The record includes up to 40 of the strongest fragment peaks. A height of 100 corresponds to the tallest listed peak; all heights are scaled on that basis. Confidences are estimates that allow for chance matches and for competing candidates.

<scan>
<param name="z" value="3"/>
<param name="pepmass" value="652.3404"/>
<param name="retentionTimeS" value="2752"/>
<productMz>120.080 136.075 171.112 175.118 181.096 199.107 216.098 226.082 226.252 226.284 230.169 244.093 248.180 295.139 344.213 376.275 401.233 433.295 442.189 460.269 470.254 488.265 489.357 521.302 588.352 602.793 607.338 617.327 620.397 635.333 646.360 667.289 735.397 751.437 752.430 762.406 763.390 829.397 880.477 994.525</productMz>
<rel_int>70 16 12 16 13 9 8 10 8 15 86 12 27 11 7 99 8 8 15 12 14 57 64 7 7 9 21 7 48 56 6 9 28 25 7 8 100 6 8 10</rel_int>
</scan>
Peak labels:
y1	376.28
y2	489.36
y3	620.40
y4	751.44
y5	880.48
y6	994.53
b1	344.21
b2	401.23
b3	488.27
b4	635.33
b5	763.39
b3-H2O	470.25
b4-H2O	617.33
a3	460.27
a4	607.34
a5	735.40
internal PT-CO	171.11
internal PT-H2O	181.10
internal PT	199.11
internal TN	216.10
internal NE-H2O	226.08
internal NE	244.09
internal PTNE	442.19
imm. F	120.08
cleaved tag	230.17
Peptide call: [TMT6plex]-NGSFQPTNEMMLK[TMT6plex], probability 99%
PTMs: a TMT 6/10/11-plex tag on the N-terminus and a TMT 6/10/11-plex tag on K13; Formula: C79[13C]8H141N19[15N]2O25S2; Calculated monoisotopic mass: 1954.0058 Da; Error: -3.3 ppm; Matched intensity: 83%; Bonds covered: 11 of 12; Source protein: Acyl-CoA-binding domain-containing protein 5 (ACBD5, Q5T8D3); Residues: 58-70; Protein's organism: Homo sapiens; Precursor neutral mass: 1953.999 Da; Order taken from the database: P6-T7

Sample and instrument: Organism of origin: Homo sapiens. Experimental condition: strain: SaOS-2; material: osteosarcoma cells; tmt mix: MST4 overexpression and empty vector control, three replicates each. The enzyme used for digestion was trypsin. The instrument in this experiment was Orbitrap Fusion; ions were fragmented by HCD.